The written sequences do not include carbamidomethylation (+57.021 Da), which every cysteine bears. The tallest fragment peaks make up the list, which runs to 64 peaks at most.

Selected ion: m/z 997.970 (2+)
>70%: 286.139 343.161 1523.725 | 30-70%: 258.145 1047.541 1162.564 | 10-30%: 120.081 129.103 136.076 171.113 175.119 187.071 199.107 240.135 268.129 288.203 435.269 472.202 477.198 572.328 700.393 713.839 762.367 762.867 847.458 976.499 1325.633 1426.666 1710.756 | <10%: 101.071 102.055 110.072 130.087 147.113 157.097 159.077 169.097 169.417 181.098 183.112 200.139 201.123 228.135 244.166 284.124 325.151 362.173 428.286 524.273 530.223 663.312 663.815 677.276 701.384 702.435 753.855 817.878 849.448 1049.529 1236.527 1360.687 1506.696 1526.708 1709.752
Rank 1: [Formyl]-GTVGEPTYDAEFQHFLR - probable, 85%
Calculated mass: 1993.9170 Da; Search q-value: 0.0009; Stretches of unproven order: G1-T2
Assigned peaks:
ion	m/z
Imm-Q	101.071
Imm-E	102.055
Imm-H	110.072
Imm-F	120.081
VG-CO internal	129.103
Imm-Y	136.076
VG internal	157.097
a2	159.077
PT-CO internal	171.113
y1	175.119
PT-H2O internal	181.098
TV-H2O internal	183.112
b2	187.071
PT internal	199.107
TV internal	201.123
a3	258.145
b3-H2O	268.129
GEP internal	284.124
b3	286.139
y2	288.203
b4-H2O	325.151
b4	343.161
PTY internal	362.173
y3	435.269
b5	472.202
PTYD internal	477.198
y8++	524.273
y4	572.328
y10++	663.312
y10++ 13C	663.815
PTYDAE internal	677.276
y5	700.393
y11++	713.839
y12-NH3++	753.855
y12++	762.367
y12++ 13C	762.867
y13-H2O++	817.878
y6	847.458
y7	976.499
y8	1047.541
y9	1162.564
y10	1325.633
y11	1426.666
y12-NH3	1506.696
y12	1523.725

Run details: The sample was taken from Homo sapiens. Sample details: strain: VCaP; material: prostate cancer cell line. The digest was prepared with trypsin. Instrument: Q Exactive Plus; fragmentation: HCD.